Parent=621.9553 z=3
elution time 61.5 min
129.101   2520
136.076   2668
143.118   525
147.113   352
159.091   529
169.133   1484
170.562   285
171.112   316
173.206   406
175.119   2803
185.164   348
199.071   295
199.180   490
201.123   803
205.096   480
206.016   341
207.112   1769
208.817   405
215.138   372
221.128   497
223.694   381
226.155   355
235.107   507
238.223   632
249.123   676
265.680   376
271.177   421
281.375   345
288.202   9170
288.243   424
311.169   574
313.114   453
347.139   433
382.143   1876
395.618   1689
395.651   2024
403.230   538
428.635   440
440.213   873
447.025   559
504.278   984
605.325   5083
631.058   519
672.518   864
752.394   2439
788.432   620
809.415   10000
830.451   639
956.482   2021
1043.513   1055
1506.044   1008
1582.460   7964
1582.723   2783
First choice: AYM(ox)PVNESFGFTTDLR
Match confidence: confident
Competing matches: nothing close
Mods: oxidation on M3 | Formula: C83H122N20O27S | Calculated monoisotopic mass: 1862.8509 Da | Precursor mass error: -3.7 ppm | Explained intensity: 58% | Backbone bonds with an ion: 11 of 15 | Taxon: Schistosoma mansoni | Residues whose order the peaks leave open: A1-Y2, P4-E7
Labelled peaks: imm(Y) (136.08), y1 (175.12), internal FG (205.10), a2 (207.11), internal FT-CO (221.13), b2 (235.11), internal FT (249.12), y2-NH3 (271.18), y2 (288.20), internal PVN (311.17), b3 (382.14), y3 (403.23), internal PVNE (440.21), y4 (504.28), y5 (605.33), y6 (752.39), y7 (809.42), y8 (956.48), y9 (1043.51)

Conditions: Derived from Schistosoma mansoni. The sample: material: esophageal fragment of adult worm; time: adult, 45 days after mouse infection. enzyme=trypsin. The instrument was Q Exactive HF.